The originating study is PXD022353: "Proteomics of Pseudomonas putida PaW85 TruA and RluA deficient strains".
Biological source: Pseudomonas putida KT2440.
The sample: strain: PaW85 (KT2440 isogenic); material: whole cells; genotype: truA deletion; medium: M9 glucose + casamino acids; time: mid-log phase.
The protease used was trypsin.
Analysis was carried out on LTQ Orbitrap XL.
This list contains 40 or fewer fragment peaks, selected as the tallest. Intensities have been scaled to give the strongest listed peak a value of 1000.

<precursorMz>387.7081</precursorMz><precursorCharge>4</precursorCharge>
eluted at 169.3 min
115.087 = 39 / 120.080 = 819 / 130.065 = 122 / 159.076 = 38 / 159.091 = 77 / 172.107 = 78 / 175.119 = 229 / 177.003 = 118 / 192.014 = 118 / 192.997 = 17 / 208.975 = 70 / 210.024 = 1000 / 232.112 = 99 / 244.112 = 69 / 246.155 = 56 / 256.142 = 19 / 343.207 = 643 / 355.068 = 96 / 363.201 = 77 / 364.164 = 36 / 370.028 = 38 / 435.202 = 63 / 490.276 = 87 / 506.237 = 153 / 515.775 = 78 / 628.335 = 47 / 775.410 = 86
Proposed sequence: KRDLDFPWFPAR
Assignment confidence: 0.99
Calculated mass: 1546.8045 Da
Intensity explained: 49%
Backbone bonds with an ion: 6 of 11
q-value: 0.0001
Observed mass: 1546.803 Da
Order taken from the database: K1-D5, P7-W8
Matched peaks:
175.119,y1
246.155,y2
343.207,y3
172.107,y3^2+
490.276,y4
628.335,b5
775.410,b6
120.080,imm F
159.091,imm W